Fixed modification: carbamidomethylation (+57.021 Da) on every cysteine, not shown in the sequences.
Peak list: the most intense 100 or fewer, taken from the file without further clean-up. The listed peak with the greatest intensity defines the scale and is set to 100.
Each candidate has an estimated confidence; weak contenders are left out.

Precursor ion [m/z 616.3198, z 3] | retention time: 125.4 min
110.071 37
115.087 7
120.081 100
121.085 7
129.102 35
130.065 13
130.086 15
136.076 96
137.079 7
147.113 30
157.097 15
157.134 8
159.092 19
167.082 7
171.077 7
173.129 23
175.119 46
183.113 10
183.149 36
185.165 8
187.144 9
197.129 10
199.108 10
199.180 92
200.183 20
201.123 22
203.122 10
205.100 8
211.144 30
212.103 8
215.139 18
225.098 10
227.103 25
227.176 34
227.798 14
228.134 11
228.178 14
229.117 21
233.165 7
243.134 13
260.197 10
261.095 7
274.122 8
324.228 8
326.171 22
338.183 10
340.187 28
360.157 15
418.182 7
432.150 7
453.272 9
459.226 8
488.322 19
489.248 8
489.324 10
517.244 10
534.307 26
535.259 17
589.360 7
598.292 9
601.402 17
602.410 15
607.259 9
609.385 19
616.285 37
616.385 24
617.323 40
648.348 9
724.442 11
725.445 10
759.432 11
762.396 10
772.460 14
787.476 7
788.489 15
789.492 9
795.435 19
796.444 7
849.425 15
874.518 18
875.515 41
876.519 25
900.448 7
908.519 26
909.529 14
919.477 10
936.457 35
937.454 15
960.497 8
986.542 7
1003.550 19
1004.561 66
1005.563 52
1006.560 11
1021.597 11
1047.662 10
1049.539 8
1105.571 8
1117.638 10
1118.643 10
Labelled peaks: y1 = 175.119; a2 = 201.123; b2 = 229.117; b3 = 360.157; b4 = 459.226; y4 = 535.259; y5 = 648.348; y6 = 762.396; y7 = 849.425; y8 = 936.457; y8 isotope = 937.454; y9 = 1049.539
Best candidate: IDMVPELLSSNLCSLR (0.90)
Molecular formula: C78H135N21O26S2
Calculated mass: 1845.9329 Da
Intensity explained: 12%
Cleavages seen: 10 of 15
Protein: Exosome complex exonuclease RRP44 (Dis3, Q9CSH3)
Observed mass: 1845.938 Da
Order not shown by the fragments: I1-D2, P5-L7, C13-L15
Probable second peptide in the scan: LLESWLTLVR (2+, m/z 615.37): b2 = 227.176; y4 = 488.322; y5 = 601.402; y7 = 874.518; y8 = 1003.550

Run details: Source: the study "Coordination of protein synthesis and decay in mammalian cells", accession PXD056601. The material is from Mus musculus. Digestion enzyme: trypsin. Peptides were fragmented with HCD and the spectra were recorded on Orbitrap Exploris 480.